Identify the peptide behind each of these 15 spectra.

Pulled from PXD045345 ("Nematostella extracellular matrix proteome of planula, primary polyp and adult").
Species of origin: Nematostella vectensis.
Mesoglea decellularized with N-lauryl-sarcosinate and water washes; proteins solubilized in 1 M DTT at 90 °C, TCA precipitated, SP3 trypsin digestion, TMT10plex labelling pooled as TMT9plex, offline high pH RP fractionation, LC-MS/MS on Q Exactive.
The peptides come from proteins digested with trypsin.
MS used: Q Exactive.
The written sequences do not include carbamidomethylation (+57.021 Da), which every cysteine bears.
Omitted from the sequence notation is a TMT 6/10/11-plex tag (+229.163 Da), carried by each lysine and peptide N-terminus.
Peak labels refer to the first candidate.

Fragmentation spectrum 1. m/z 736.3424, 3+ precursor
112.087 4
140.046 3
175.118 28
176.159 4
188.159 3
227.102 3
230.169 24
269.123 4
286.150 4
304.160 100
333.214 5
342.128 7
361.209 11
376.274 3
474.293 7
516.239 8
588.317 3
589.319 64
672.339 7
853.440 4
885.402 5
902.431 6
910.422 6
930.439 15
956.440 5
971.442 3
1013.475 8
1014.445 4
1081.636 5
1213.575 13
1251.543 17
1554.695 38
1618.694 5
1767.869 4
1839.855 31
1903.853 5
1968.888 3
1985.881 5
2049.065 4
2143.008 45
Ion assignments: 175.118 y1 +R | 304.160 y2 +E | 516.239 y4 +PD | 672.339 y5 +R | 902.431 y7 +TE | 1618.694 y13 | 361.209 b1 +M | 474.293 b2 +L | 589.319 b3 +D | 930.439 b6 +PED | 1903.853 b14 | 286.150 y2-H2O | 885.402 y7-NH3 | 1014.445 y8-NH3 | 1213.575 y10-CH4SO | 1554.695 y13-CH4SO | 1013.475 b7-CH4SO | 1839.855 b14-CH4SO | 1968.888 b15-CH4SO | 333.214 a1 | 227.102 internal-PE | 342.128 internal-DPE | 112.087 immonium R-NH3 | 230.169 cleaved tag
Best hit: MLDPEDM(ox)VETERPDER
Assignment confidence: very high
Runners-up: none
Mods: oxidation on M7
Molecular formula: C87[13C]4H148N23[15N]O35S2
Mass error: -1.4 ppm
Bonds covered: 9 of 15
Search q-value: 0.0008
Residues whose order the peaks leave open: P4-D6, M7-E9, T10-E11, P13-D14

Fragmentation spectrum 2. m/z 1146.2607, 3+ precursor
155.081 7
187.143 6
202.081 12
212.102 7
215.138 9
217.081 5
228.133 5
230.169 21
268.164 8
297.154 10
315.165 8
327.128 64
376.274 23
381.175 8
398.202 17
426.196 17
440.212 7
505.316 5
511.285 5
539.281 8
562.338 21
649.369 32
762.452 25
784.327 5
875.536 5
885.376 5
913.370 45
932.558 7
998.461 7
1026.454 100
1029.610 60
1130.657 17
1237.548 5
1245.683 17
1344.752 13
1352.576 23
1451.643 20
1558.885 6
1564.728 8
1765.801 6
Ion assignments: 376.274 y1 +K | 505.316 y2 +E | 562.338 y3 +G | 649.369 y4 +S | 762.452 y5 +L | 875.536 y6 +I | 932.558 y7 +G | 1029.610 y8 +P | 1130.657 y9 +T | 1245.683 y10 +D | 1344.752 y11 +V | 1558.885 y13 +TI | 784.327 b4 | 913.370 b5 +E | 1026.454 b6 +L | 1237.548 b8 +PN | 1352.576 b9 +D | 1451.643 b10 +V | 1564.728 b11 +L | 1765.801 b13 +NS | 885.376 a5 | 998.461 a6 | 155.081 internal-PG | 187.143 internal-IT-CO | 202.081 internal-NS | 212.102 internal-PN | 215.138 internal-IT | 217.081 internal-SE | 228.133 internal-LN | 268.164 internal-PGI | 297.154 internal-LNS-H2O | 315.165 internal-LNS | 327.128 internal-PND | 426.196 internal-PNDV | 440.212 internal-LPND | 539.281 internal-PNDVL | 230.169 cleaved tag
Best hit: FCCSELPNDVLNSITIVDTPGILSGEK
Assignment confidence: very high
Runners-up: none
Mods: only the fixed ones
Molecular formula: C144[13C]8H248N34[15N]2O49S2
Mass error: -2.0 ppm
Bonds covered: 20 of 26
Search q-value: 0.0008
Residues whose order the peaks leave open: F1-S4, P7-N8, N12-S13, T15-I16

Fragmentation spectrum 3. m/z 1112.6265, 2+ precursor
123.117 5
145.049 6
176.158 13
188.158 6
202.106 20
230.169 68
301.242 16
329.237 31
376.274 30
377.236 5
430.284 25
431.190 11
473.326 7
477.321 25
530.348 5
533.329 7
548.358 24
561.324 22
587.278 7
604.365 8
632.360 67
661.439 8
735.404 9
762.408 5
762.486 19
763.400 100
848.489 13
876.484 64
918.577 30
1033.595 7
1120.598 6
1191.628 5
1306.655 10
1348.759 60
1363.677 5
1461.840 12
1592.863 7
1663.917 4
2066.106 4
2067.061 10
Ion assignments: 376.274 y1 +K | 477.321 y2 +T | 548.358 y3 +A | 661.439 y4 +L | 762.486 y5 +T | 918.577 y7 +GV | 1033.595 y8 +D | 1348.759 y11 +PFA | 1461.840 y12 +L | 1663.917 y14 +AM | 329.237 b1 +V | 430.284 b2 +T | 561.324 b3 +M | 632.360 b4 +A | 763.400 b5 +M | 876.484 b6 +L | 1120.598 b8 +PF | 1191.628 b9 +A | 1306.655 b10 +D | 1363.677 b11 +G | 530.348 y3-H2O | 301.242 a1 | 533.329 a3 | 604.365 a4 | 735.404 a5 | 848.489 a6 | 431.190 internal-PFAD | 587.278 internal-PFADGV | 230.169 cleaved tag
Best hit: VTMAMLPFADGVTLATK
Assignment confidence: very high
Runners-up: none
Mods: only the fixed ones
Molecular formula: C95[13C]8H172N20[15N]2O27S2
Mass error: -1.3 ppm
Bonds covered: 15 of 16
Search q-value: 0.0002
Residues whose order the peaks leave open: P7-F8

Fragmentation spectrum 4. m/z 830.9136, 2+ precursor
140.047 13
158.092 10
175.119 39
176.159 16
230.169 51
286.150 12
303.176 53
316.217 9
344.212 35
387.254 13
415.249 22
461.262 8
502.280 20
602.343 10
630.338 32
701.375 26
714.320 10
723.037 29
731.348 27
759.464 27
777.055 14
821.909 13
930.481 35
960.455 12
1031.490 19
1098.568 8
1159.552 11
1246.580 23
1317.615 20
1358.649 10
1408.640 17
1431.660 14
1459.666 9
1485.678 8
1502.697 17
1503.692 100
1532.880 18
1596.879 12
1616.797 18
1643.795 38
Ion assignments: 175.119 y1 +R | 303.176 y2 +Q | 731.348 y6 | 960.455 y8 +QT | 1031.490 y9 +A | 1159.552 y10 +Q | 1246.580 y11 +S | 1317.615 y12 +A | 344.212 b1 +N | 415.249 b2 +A | 502.280 b3 +S | 630.338 b4 +Q | 701.375 b5 +A | 930.481 b7 +QT | 1098.568 b9 +PA | 1358.649 b11 +ME | 158.092 y1-NH3 | 286.150 y2-NH3 | 714.320 y6-NH3 | 316.217 a1 | 387.254 a2 | 602.343 a4 | 821.909 precursor-H2O²⁺ | 230.169 cleaved tag
Best hit: NASQAQTPAMEQR
Assignment confidence: very high
Runners-up: none
Mods: only the fixed ones
Molecular formula: C64[13C]4H114N21[15N]O24S
Mass error: -4.5 ppm
Bonds covered: 9 of 12
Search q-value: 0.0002
Residues whose order the peaks leave open: Q6-T7, P8-A9, M10-E11

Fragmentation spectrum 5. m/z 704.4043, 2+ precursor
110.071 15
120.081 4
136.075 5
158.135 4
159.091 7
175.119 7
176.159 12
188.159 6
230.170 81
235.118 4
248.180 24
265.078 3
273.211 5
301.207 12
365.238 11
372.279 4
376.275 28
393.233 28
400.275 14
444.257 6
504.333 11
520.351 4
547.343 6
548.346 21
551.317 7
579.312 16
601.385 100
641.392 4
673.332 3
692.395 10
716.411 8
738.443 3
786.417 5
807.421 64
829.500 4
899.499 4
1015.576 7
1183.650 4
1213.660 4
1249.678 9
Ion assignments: 376.275 y1 +K | 504.333 y2 +Q | 601.385 y3 +P | 716.411 y4 +D | 829.500 y5 +L | 1015.576 y6 +W | 393.233 b1 +Y | 579.312 b2 +W | 692.395 b3 +L | 807.421 b4 +D | 365.238 a1 | 551.317 a2 | 136.075 immonium Y | 159.091 immonium W | 230.170 cleaved tag
Best hit: YWLDPQK
Assignment confidence: very high
Runners-up: none
Mods: only the fixed ones
Molecular formula: C62[13C]8H104N12[15N]2O16
Mass error: -1.7 ppm
Bonds covered: 6 of 6
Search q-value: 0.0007
Residues whose order the peaks leave open: none

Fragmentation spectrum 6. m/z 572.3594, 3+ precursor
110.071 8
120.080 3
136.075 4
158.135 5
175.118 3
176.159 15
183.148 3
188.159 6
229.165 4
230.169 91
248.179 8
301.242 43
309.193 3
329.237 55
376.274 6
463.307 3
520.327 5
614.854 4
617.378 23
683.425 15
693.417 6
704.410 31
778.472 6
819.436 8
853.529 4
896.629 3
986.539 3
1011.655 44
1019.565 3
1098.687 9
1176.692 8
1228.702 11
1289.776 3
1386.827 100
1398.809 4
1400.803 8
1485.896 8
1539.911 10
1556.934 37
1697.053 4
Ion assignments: 376.274 y1 +K | 463.307 y2 +S | 520.327 y3 +G | 617.378 y4 +P | 309.193 y4²⁺ | 704.410 y5 +S | 819.436 y6 +D | 1176.692 y7 +K | 1289.776 y8 +I | 1386.827 y9 +P | 329.237 b1 +V | 896.629 b4 +PIK | 1011.655 b5 +D | 1098.687 b6 +S | 301.242 a1 | 683.425 internal-PIKD | 230.169 cleaved tag
Best hit: VPIKDSPGSK
Assignment confidence: very high
Runners-up: none
Mods: only the fixed ones
Molecular formula: C69[13C]12H138N15[15N]3O21
Mass error: -2.0 ppm
Bonds covered: 9 of 9
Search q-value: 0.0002
Residues whose order the peaks leave open: none

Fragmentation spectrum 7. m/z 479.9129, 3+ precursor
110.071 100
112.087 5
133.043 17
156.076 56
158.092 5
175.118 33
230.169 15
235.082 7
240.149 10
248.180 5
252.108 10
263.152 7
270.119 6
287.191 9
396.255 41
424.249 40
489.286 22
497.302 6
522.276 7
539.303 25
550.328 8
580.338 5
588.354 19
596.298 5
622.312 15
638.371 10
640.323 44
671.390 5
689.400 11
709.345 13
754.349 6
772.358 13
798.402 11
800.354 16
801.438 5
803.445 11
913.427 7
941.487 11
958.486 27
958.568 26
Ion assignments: 175.118 y1 +R | 539.303 y4 +NHL | 638.371 y5 +V | 798.402 y6 +C | 913.427 y7 +D | 287.191 b1 +G | 424.249 b2 +H | 263.152 b3²⁺ +T | 640.323 b4 +D | 800.354 b5 +C | 158.092 y1-NH3 | 522.276 y4-NH3 | 622.312 b4-H2O | 396.255 a2 | 497.302 a3 | 772.358 a5 | 252.108 internal-NH | 110.071 immonium H | 112.087 immonium R-NH3 | 133.043 immonium C(cam) | 230.169 cleaved tag
Best hit: GHTDCVNHLR
Assignment confidence: very high
Runners-up: none
Mods: only the fixed ones
Molecular formula: C56[13C]4H97N20[15N]O18S
Mass error: +1.6 ppm
Bonds covered: 7 of 9
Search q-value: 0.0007
Residues whose order the peaks leave open: N7-L9

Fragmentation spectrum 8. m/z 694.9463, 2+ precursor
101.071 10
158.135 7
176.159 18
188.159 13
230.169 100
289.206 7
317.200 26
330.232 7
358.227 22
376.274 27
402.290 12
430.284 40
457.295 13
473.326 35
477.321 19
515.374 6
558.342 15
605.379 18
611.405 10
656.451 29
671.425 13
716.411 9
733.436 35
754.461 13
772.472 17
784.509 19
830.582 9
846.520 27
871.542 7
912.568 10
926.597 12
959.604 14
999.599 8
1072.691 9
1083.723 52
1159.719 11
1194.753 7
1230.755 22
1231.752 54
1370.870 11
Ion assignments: 376.274 y1 +K | 477.321 y2 +T | 605.379 y3 +Q | 733.436 y4 +Q | 846.520 y5 +I | 959.604 y6 +L | 1072.691 y7 +L | 317.200 b1 +S | 430.284 b2 +L | 656.451 b4 +LI | 784.509 b5 +Q | 912.568 b6 +Q | 716.411 y4-NH3 | 289.206 a1 | 402.290 a2 | 515.374 a3 | 101.071 immonium Q | 230.169 cleaved tag
Best hit: SLLIQQTK
Assignment confidence: very high
Runners-up: none
Mods: only the fixed ones
Molecular formula: C57[13C]8H115N13[15N]2O17
Mass error: -1.7 ppm
Bonds covered: 7 of 7
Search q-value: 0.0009
Residues whose order the peaks leave open: none

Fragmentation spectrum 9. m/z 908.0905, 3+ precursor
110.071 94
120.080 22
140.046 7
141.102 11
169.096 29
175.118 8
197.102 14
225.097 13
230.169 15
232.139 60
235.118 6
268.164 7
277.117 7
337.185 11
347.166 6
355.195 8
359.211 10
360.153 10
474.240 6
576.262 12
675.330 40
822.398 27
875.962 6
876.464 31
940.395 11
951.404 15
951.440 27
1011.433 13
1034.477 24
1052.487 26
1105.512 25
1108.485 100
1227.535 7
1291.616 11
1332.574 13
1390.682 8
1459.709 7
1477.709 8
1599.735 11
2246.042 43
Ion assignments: 175.118 y1 +R | 232.139 y2 +G | 347.166 y3 +D | 940.395 y8 | 1011.433 y9 +A | 1108.485 y10 +P | 1332.574 y12 +SH | 1599.735 y15 +PAV | 359.211 b1 +E | 576.262 b3 +GC | 675.330 b4 +V | 822.398 b5 +F | 951.440 b6 +E | 1052.487 b7 +T | 1291.616 b10 +APA | 1390.682 b11 +V | 1477.709 b12 +S | 1227.535 y11-H2O | 1034.477 b7-H2O | 1105.512 b8-H2O | 1459.709 b12-H2O | 141.102 internal-AP-CO | 169.096 internal-AP | 197.102 internal-SH-CO | 225.097 internal-SH | 235.118 internal-HP | 268.164 internal-PAV | 277.117 internal-FE | 355.195 internal-PAVS | 110.071 immonium H | 120.080 immonium F | 230.169 cleaved tag
Best hit: EGCVFETAPAVSHPASYVDEDGR
Assignment confidence: very high
Runners-up: none
Mods: only the fixed ones
Molecular formula: C114[13C]4H177N30[15N]O41S
Mass error: -1.7 ppm
Bonds covered: 16 of 22
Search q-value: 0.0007
Residues whose order the peaks leave open: G2-C3, P9-A10, S16-E20

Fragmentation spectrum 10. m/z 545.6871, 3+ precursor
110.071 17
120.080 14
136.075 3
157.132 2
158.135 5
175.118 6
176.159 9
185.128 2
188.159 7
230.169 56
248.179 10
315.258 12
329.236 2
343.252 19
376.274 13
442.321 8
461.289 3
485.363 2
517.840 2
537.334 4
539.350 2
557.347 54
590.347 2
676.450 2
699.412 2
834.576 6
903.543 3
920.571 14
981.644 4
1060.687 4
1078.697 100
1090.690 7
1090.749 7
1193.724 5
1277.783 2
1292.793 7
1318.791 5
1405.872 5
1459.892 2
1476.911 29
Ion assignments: 376.274 y1 +K | 834.576 y3 +TK | 981.644 y4 +F | 1078.697 y5 +P | 1193.724 y6 +D | 1292.793 y7 +V | 343.252 b1 +I | 442.321 b2 +V | 557.347 b3 +D | 1060.687 y5-H2O | 315.258 a1 | 120.080 immonium F | 230.169 cleaved tag
Best hit: IVDPFTKK
Assignment confidence: very high
Runners-up: none
Mods: only the fixed ones
Molecular formula: C69[13C]12H134N13[15N]3O18
Mass error: +1.2 ppm
Bonds covered: 6 of 7
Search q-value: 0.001
Residues whose order the peaks leave open: T6-K7

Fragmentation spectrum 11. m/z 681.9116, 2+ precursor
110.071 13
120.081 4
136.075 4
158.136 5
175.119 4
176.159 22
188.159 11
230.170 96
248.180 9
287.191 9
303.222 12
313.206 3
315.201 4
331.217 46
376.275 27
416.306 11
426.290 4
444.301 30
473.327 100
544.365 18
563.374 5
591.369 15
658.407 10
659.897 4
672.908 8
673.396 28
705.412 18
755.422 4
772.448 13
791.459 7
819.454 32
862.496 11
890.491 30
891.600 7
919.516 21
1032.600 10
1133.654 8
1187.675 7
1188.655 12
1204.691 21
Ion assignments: 376.275 y1 +K | 473.327 y2 +P | 544.365 y3 +A | 658.407 y4 +N | 772.448 y5 +N | 919.516 y6 +F | 1032.600 y7 +I | 331.217 b1 +T | 444.301 b2 +I | 591.369 b3 +F | 705.412 b4 +N | 819.454 b5 +N | 890.491 b6 +A | 755.422 y5-NH3 | 426.290 b2-H2O | 303.222 a1 | 416.306 a2 | 563.374 a3 | 791.459 a5 | 862.496 a6 | 672.908 precursor-H2O²⁺ | 673.396 precursor-NH3²⁺ | 120.081 immonium F | 230.170 cleaved tag
Best hit: TIFNNAPK
Assignment confidence: very high
Runners-up: none
Mods: only the fixed ones
Molecular formula: C57[13C]8H105N13[15N]2O16
Mass error: +1.0 ppm
Bonds covered: 7 of 7
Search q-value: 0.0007
Residues whose order the peaks leave open: none

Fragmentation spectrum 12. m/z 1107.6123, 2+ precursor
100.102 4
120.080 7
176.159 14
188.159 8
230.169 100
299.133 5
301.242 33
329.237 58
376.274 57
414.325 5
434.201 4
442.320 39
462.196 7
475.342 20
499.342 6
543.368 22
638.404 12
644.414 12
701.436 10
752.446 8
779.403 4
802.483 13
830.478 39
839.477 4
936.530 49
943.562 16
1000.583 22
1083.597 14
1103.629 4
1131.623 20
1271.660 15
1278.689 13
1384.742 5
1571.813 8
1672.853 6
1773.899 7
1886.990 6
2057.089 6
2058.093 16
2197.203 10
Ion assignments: 376.274 y1 +K | 475.342 y2 +V | 638.404 y3 +Y | 752.446 y4 +N | 839.477 y5 +S | 936.530 y6 +P | 1083.597 y7 +F | 1271.660 y9 +GM | 1384.742 y10 +I | 329.237 b1 +V | 442.320 b2 +L | 543.368 b3 +T | 644.414 b4 +T | 701.436 b5 +G | 830.478 b6 +E | 943.562 b7 +I | 1000.583 b8 +G | 1131.623 b9 +M | 1278.689 b10 +F | 301.242 a1 | 414.325 a2 | 802.483 a6 | 1103.629 a9 | 299.133 internal-PSN | 462.196 internal-PSNY | 120.080 immonium F | 230.169 cleaved tag
Best hit: VLTTGEIGMFPSNYVK
Assignment confidence: very high
Runners-up: none
Mods: only the fixed ones
Molecular formula: C96[13C]8H166N20[15N]2O28S
Mass error: -3.2 ppm
Bonds covered: 15 of 15
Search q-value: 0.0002
Residues whose order the peaks leave open: none

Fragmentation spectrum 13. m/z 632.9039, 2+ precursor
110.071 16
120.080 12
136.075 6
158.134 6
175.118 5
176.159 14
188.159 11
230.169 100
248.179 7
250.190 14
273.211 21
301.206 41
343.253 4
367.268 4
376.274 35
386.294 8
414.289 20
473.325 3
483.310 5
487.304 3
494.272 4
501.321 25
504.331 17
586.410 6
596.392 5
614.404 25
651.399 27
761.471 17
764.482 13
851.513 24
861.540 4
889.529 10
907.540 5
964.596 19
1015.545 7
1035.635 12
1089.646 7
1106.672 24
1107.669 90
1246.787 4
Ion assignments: 376.274 y1 +K | 504.331 y2 +Q | 651.399 y3 +F | 764.482 y4 +L | 851.513 y5 +S | 964.596 y6 +L | 301.206 b1 +A | 414.289 b2 +L | 501.321 b3 +S | 614.404 b4 +L | 761.471 b5 +F | 889.529 b6 +Q | 487.304 y2-NH3 | 483.310 b3-H2O | 596.392 b4-H2O | 273.211 a1 | 386.294 a2 | 473.325 a3 | 586.410 a4 | 861.540 a6 | 120.080 immonium F | 230.169 cleaved tag
Best hit: ALSLFQK
Assignment confidence: very high
Runners-up: none
Mods: only the fixed ones
Molecular formula: C54[13C]8H103N11[15N]2O14
Mass error: -1.9 ppm
Bonds covered: 6 of 6
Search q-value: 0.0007
Residues whose order the peaks leave open: none

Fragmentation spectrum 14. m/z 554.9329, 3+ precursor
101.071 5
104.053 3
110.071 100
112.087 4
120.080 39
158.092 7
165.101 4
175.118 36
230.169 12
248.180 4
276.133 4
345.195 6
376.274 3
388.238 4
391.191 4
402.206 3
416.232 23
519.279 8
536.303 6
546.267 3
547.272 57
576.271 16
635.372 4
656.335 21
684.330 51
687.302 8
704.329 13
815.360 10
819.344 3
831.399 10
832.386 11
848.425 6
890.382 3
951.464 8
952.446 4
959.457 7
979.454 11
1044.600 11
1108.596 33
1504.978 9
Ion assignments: 175.118 y1 +R | 391.191 y3 +TD | 576.271 y5 +GQ | 704.329 y6 +Q | 832.386 y7 +Q | 979.454 y8 +F | 345.195 b1 +D | 416.232 b2 +A | 547.272 b3 +M | 684.330 b4 +H | 831.399 b5 +F | 959.457 b6 +Q | 158.092 y1-NH3 | 687.302 y6-NH3 | 815.360 y7-NH3 | 388.238 a2 | 519.279 a3 | 656.335 a4 | 276.133 internal-FQ | 101.071 immonium Q | 104.053 immonium M | 110.071 immonium H | 112.087 immonium R-NH3 | 120.080 immonium F | 230.169 cleaved tag
Best hit: DAMHFQQGQTDR
Assignment confidence: very high
Runners-up: none
Mods: only the fixed ones
Molecular formula: C66[13C]4H108N21[15N]O23S
Mass error: -0.9 ppm
Bonds covered: 9 of 11
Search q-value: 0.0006
Residues whose order the peaks leave open: G8-Q9, T10-D11

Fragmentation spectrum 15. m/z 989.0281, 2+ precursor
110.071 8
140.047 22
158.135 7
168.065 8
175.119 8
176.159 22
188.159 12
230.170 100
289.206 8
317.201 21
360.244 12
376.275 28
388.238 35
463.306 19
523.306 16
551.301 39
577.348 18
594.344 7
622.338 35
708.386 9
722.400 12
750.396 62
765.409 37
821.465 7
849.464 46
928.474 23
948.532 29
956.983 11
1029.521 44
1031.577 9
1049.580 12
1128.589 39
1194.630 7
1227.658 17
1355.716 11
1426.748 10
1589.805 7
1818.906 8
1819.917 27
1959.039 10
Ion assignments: 376.275 y1 +K | 463.306 y2 +S | 577.348 y3 +N | 708.386 y4 +M | 765.409 y5 +G | 928.474 y6 +Y | 1029.521 y7 +T | 1128.589 y8 +V | 1227.658 y9 +V | 1355.716 y10 +Q | 1426.748 y11 +A | 1589.805 y12 +Y | 317.201 b1 +S | 388.238 b2 +A | 551.301 b3 +Y | 622.338 b4 +A | 750.396 b5 +Q | 849.464 b6 +V | 948.532 b7 +V | 1049.580 b8 +T | 1031.577 b8-H2O | 1194.630 b9-H2O | 289.206 a1 | 360.244 a2 | 523.306 a3 | 594.344 a4 | 722.400 a5 | 821.465 a6 | 230.170 cleaved tag
Best hit: SAYAQVVTYGMNSK
Assignment confidence: very high
Runners-up: none
Mods: only the fixed ones
Molecular formula: C82[13C]8H143N19[15N]2O26S
Mass error: -1.3 ppm
Bonds covered: 13 of 13
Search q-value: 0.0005
Residues whose order the peaks leave open: none